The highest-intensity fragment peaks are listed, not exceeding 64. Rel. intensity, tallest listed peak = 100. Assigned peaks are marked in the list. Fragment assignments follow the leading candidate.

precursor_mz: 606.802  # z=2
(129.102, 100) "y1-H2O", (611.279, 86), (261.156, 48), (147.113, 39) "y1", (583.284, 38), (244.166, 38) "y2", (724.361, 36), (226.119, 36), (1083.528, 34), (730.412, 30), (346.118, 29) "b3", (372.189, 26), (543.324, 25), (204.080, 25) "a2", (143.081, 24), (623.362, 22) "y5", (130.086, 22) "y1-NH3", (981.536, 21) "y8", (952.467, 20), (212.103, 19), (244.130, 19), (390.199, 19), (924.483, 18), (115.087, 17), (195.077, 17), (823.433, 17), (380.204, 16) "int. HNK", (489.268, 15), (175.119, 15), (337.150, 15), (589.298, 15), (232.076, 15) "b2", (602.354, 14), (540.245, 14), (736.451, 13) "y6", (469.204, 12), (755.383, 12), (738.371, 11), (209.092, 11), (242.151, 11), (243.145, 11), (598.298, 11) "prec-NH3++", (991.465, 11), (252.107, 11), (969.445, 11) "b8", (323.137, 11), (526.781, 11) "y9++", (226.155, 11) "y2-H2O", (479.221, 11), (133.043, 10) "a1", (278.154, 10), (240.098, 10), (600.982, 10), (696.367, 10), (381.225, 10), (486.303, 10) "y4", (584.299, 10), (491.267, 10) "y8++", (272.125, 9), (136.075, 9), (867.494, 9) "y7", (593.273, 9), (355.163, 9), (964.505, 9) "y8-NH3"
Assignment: C(+57.02)ANMLHNKPK
Chance of being right: 0.99
Other possibilities: none
Theoretical neutral mass: 1211.5903 Da
Source protein: C2HC/C3H-type domain-containing protein (g.35379, A0A1B6F175)
Position in protein: 353-362
Precursor neutral mass: 1211.589 Da

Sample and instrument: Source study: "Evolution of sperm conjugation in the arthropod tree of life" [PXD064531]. Sample conditions: organism: Cuerna striata; material: spermatostyles (pooled from several males); extract: SDS-PAGE gel slice, in-gel tryptic digest; fraction: gel slice 3. The sample was digested using trypsin. The measurements were made on Orbitrap Fusion Lumos.